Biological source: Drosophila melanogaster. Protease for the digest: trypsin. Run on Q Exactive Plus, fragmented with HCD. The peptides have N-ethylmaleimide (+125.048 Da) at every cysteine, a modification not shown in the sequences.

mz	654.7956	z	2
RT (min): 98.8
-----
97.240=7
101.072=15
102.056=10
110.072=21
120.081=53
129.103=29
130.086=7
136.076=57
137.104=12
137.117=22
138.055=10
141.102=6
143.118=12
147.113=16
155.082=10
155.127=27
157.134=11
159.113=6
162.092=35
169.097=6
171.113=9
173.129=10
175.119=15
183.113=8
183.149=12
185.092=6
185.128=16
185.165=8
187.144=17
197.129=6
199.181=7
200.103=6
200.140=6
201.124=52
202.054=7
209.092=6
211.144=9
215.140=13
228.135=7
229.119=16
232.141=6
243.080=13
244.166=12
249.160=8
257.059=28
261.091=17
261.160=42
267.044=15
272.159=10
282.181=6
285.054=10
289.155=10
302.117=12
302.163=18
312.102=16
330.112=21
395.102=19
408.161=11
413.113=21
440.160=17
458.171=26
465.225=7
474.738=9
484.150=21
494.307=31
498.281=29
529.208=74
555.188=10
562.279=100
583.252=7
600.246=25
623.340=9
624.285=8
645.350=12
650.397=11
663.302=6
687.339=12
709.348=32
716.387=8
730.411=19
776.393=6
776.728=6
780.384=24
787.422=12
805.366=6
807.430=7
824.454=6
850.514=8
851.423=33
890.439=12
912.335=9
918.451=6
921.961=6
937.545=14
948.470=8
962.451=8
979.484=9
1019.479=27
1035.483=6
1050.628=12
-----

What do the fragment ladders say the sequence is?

The neutral mass of the precursor (m/z 654.7956, 2+) is 1307.577 Da.

From a start of water plus a proton (19.018), the y ions read from the C-terminal end:
y1 155.127: +136.109 = K(+8.01)
y2 302.163: +147.036 = M(+15.99)
y3 465.225: +163.062 = Y
y4 562.279: +97.054 = P
y5 709.348: +147.069 = F
y6 780.384: +71.036 = A
y7 851.423: +71.039 = A
y8 979.484: +128.061 = Q
Delta mass, final y ion to intact peptide (MH+): 329.10 = a gap that fits C(+125.05) + T (order open)

Reading the b ions from the N-terminus, with a proton (1.007) as the start:
b2 330.112: +329.105 = a gap that fits C(+125.05) + T (order open)
b3 458.171: +128.059 = Q
b4 529.208: +71.037 = A
b5 600.246: +71.038 = A

Combined: <329.105>QAAFPYM[Oxidation]K[Label:13C(6)15N(2)]. These steps give only the mass of each gap.

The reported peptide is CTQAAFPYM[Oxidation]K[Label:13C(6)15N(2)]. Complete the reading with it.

- C[Nethylmaleimide]T: calculated 329.105, observed 329.105
Its calculated mass is 1307.577 Da, and the precursor gives 1307.577.

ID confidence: very strong, 99%
Fragment ions: 155.127 -> y1, 302.163 -> y2, 465.225 -> y3, 562.279 -> y4, 709.348 -> y5, 780.384 -> y6, 851.423 -> y7, 979.484 -> y8, 330.112 -> b2, 458.171 -> b3, 529.208 -> b4, 600.246 -> b5, 137.117 -> y1-H2O, 498.281 -> y4-CH4SO, 645.350 -> y5-CH4SO, 716.387 -> y6-CH4SO, 787.422 -> y7-CH4SO, 962.451 -> y8-NH3, 312.102 -> b2-H2O, 440.160 -> b3-H2O, 302.117 -> a2, 408.161 -> internal PYM[Oxidation], 101.072 -> immonium Q, 120.081 -> immonium F, 136.076 -> immonium Y